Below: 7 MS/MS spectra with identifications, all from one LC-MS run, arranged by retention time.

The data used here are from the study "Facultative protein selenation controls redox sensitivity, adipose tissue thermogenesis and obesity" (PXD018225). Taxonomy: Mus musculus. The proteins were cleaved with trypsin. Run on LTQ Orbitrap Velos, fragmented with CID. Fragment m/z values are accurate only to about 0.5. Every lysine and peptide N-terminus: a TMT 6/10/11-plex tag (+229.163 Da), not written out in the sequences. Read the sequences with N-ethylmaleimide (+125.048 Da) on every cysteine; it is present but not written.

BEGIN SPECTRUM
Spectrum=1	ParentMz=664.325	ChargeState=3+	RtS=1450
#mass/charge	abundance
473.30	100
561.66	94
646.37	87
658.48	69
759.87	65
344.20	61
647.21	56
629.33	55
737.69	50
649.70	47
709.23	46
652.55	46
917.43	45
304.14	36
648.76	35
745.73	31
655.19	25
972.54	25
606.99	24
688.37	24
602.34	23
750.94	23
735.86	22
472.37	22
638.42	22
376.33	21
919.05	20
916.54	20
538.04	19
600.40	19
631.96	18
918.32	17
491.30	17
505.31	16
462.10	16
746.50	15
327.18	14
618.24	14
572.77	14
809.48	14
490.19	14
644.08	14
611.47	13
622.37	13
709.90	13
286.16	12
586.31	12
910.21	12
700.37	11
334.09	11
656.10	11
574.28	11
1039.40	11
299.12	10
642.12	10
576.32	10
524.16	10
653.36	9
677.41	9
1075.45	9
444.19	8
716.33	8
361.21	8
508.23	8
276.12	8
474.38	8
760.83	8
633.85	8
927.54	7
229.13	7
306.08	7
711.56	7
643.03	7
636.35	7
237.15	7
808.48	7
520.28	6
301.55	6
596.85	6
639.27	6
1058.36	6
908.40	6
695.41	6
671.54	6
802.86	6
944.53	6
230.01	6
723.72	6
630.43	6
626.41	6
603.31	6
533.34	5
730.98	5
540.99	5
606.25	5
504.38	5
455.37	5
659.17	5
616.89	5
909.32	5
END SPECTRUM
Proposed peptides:
#1 RSECNMCNTPK [0.99]
Matched peaks: 376.33 = y1; 473.30 = y2 or b2; 524.16 = y6++; 574.28 = y3; 602.34 = b3; 603.31 = b3 isotope; 652.55 = b7++; 658.48 = parent-H2O+++; 688.37 = y4; 695.41 = y8++; 709.23 = b8++; 750.94 = b9-H2O++ or y9-H2O++; 759.87 = y9++ or b9++; 808.48 = b10++; 916.54 = y5; 944.53 = b5; 1075.45 = b6

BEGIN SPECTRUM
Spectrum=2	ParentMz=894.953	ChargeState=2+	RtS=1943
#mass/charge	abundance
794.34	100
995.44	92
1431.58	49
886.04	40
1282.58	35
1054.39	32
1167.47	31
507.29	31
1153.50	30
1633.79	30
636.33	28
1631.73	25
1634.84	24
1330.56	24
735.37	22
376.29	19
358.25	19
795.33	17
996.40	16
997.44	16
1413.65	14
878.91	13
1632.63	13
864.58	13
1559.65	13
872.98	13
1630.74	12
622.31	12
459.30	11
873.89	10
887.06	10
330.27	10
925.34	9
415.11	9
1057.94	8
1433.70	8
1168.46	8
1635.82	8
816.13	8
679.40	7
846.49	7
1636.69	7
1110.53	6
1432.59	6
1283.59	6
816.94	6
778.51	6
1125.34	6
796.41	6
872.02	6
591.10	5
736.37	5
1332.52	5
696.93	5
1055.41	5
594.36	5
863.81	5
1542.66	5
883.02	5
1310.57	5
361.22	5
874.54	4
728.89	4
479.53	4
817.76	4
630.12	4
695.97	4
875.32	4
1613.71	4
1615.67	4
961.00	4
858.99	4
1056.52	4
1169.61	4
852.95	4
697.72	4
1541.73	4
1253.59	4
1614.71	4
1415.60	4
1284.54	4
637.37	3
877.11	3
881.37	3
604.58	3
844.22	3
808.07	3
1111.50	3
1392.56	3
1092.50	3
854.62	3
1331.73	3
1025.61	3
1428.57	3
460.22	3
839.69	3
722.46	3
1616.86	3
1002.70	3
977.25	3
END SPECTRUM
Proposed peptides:
#1 QTYGDMEVEMK [0.99]
Matched peaks: 330.27 = a1; 358.25 = b1 or y1-H2O; 376.29 = y1; 459.30 = b2; 460.22 = b2 isotope; 507.29 = y2; 594.36 = a3; 622.31 = b3; 636.33 = y3; 637.37 = y3 isotope; 679.40 = b4; 735.37 = y4; 736.37 = y4 isotope; 794.34 = b5; 795.33 = b5 isotope; 846.49 = y5-H2O; 864.58 = y5; 886.04 = parent-H2O++; 925.34 = b6; 995.44 = y6; 996.40 = y6 isotope; 1054.39 = b7; 1055.41 = b7 isotope; 1092.50 = y7-H2O; 1110.53 = y7; 1111.50 = y7 isotope; 1153.50 = b8; 1167.47 = y8; 1168.46 = y8 isotope; 1282.58 = b9; 1283.59 = b9 isotope; 1330.56 = y9; 1331.73 = y9 isotope; 1413.65 = b10 or y10-H2O; 1431.58 = y10; 1432.59 = y10 isotope

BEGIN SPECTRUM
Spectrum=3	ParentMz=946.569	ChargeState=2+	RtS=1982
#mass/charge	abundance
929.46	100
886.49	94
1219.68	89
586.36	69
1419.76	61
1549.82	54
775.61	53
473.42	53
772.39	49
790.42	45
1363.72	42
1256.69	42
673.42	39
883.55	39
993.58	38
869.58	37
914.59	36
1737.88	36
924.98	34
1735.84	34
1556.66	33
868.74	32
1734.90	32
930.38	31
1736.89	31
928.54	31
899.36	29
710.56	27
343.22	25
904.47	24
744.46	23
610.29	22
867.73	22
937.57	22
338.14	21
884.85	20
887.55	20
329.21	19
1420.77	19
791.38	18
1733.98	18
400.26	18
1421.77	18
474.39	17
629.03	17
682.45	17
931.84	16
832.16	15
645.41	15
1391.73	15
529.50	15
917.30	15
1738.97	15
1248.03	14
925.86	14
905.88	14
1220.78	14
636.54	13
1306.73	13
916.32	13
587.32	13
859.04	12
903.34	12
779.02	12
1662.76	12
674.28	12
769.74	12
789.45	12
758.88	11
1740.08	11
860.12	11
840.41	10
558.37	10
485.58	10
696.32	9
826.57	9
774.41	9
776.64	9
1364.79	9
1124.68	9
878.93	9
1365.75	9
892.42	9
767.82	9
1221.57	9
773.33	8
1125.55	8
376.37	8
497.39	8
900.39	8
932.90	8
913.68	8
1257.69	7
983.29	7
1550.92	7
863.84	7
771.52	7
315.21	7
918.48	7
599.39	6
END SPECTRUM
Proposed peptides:
#1 LWGSPEKYPK [0.99]
Matched peaks: 315.21 = a1; 343.22 = b1; 376.37 = y1; 473.42 = y2; 474.39 = y2 isotope; 558.37 = a3; 586.36 = b3; 587.32 = b3 isotope; 610.29 = y6++; 629.03 = b7++; 673.42 = b4; 674.28 = b4 isotope; 682.45 = y8++; 710.56 = b8++; 758.88 = b9++; 775.61 = y9++; 899.36 = b6; 900.39 = b6 isotope; 937.57 = parent-H2O++; 993.58 = y4; 1219.68 = y6; 1220.78 = y6 isotope; 1256.69 = b7; 1257.69 = b7 isotope; 1306.73 = y7; 1363.72 = y8; 1364.79 = y8 isotope; 1391.73 = a8; 1419.76 = b8; 1420.77 = b8 isotope; 1549.82 = y9; 1550.92 = y9 isotope

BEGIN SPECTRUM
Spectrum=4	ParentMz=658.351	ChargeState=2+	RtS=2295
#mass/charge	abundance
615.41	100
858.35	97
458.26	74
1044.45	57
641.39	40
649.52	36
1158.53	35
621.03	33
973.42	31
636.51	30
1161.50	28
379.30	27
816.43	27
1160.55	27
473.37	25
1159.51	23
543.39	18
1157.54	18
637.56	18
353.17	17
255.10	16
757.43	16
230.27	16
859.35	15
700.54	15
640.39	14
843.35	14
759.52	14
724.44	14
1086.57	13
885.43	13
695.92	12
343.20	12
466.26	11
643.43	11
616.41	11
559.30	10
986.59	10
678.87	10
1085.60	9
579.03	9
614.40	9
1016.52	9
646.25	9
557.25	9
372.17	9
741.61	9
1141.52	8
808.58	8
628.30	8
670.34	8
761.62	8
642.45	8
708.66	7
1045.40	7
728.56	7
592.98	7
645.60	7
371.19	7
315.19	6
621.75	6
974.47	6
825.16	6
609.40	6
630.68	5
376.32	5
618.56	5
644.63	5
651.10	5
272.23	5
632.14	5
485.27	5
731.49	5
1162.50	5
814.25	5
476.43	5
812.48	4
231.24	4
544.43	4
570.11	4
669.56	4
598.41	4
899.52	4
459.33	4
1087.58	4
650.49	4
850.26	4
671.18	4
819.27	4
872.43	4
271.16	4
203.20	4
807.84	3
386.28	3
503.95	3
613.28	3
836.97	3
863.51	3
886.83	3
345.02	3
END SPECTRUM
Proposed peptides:
#1 LDTSLGCPR [0.99]
Matched peaks: 255.10 = y2-NH3; 272.23 = y2; 315.19 = a1; 343.20 = b1; 379.30 = y6++; 458.26 = b2; 459.33 = b2 isotope; 557.25 = y4; 559.30 = b3; 628.30 = b4-H2O; 646.25 = b4; 649.52 = parent-H2O++; 670.34 = y5; 671.18 = y5 isotope; 757.43 = y6; 759.52 = b5; 816.43 = b6; 858.35 = y7; 859.35 = y7 isotope; 973.42 = y8; 974.47 = y8 isotope; 1016.52 = a7; 1044.45 = b7; 1045.40 = b7 isotope; 1141.52 = b8

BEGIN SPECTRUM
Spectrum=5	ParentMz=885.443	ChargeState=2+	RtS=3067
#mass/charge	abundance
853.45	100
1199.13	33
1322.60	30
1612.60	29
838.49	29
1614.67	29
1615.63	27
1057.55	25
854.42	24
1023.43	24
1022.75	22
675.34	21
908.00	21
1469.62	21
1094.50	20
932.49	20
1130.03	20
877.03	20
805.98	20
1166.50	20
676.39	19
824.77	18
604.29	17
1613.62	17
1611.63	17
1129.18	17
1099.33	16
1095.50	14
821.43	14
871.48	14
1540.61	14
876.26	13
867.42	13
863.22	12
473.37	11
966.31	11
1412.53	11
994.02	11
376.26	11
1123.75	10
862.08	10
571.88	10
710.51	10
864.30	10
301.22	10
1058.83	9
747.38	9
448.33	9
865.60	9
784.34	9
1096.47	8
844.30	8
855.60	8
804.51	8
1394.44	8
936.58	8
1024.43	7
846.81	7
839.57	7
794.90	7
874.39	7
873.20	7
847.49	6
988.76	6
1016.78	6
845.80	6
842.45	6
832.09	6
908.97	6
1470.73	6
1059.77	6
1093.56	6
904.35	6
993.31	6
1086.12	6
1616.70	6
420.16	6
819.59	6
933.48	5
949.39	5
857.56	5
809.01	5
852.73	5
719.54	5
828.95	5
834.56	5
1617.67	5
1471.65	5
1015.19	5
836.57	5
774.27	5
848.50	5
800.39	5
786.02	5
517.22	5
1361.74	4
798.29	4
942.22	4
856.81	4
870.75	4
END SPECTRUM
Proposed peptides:
#1 AFCAGQYACK [0.99]
Matched peaks: 301.22 = b1; 376.26 = y1; 420.16 = a2; 448.33 = b2; 604.29 = y2; 675.34 = y3; 747.38 = b4; 821.43 = y4-NH3; 838.49 = y4; 839.57 = y4 isotope; 876.26 = parent-H2O++; 932.49 = b6; 933.48 = b6 isotope; 949.39 = y5-NH3; 966.31 = y5; 1023.43 = y6; 1024.43 = y6 isotope; 1094.50 = y7; 1095.50 = b7; 1096.47 = b7 isotope; 1166.50 = b8; 1322.60 = y8; 1394.44 = b9; 1469.62 = y9; 1470.73 = y9 isotope

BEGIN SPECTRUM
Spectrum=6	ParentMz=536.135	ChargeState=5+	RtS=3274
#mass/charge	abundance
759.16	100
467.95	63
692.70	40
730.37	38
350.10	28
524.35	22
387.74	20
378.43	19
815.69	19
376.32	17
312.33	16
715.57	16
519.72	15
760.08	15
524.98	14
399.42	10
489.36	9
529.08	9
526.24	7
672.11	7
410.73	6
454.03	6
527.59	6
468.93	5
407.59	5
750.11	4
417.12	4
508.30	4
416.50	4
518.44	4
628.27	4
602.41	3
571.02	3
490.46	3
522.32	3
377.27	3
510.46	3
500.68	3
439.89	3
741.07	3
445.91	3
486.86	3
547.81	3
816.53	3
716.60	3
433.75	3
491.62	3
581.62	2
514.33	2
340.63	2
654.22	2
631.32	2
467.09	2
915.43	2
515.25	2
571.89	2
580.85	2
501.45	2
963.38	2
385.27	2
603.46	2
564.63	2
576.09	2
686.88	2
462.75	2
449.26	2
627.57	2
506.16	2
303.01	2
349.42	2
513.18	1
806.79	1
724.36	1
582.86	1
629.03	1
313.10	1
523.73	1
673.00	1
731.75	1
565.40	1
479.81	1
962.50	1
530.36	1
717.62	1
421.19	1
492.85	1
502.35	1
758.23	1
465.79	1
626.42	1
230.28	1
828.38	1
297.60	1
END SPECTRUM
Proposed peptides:
#1 KPIHLISSSDRPGLDLLK [0.99]
Matched peaks: 376.32 = y1; 377.27 = y1 isotope; 399.42 = b3++; 467.95 = b4++; 489.36 = y2; 490.46 = y2 isotope; 524.35 = b5++; 602.41 = y3; 672.11 = y10++; 692.70 = b15+++; 715.57 = y11++; 730.37 = b16+++; 759.16 = y12++; 815.69 = y13++

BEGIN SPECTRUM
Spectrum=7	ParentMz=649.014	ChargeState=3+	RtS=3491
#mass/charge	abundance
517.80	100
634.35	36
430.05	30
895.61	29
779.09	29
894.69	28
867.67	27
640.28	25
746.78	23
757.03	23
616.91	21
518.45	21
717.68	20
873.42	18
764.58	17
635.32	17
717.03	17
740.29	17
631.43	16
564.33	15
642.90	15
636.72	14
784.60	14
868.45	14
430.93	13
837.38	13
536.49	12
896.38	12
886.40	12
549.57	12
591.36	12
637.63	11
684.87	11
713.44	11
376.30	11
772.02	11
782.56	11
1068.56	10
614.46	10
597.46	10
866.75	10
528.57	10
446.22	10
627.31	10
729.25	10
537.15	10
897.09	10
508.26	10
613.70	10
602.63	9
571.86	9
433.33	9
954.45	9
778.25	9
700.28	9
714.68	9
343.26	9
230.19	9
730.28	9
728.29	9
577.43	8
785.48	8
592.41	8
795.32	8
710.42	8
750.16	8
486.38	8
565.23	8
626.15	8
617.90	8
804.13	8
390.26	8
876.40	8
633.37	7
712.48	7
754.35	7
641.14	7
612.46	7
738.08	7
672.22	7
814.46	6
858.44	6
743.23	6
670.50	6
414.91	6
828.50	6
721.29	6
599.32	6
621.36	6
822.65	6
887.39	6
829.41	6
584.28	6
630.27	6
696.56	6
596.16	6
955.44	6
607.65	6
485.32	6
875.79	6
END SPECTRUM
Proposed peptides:
#1 FMYTTPFTLEGRPR [0.90]
Matched peaks: 414.91 = y7++; 485.32 = y4; 508.26 = b2; 517.80 = y13-H2O+++; 614.46 = y5; 710.42 = y6-NH3 or y12-H2O++; 754.35 = b4-H2O; 828.50 = y7; 837.38 = b12++; 873.42 = b5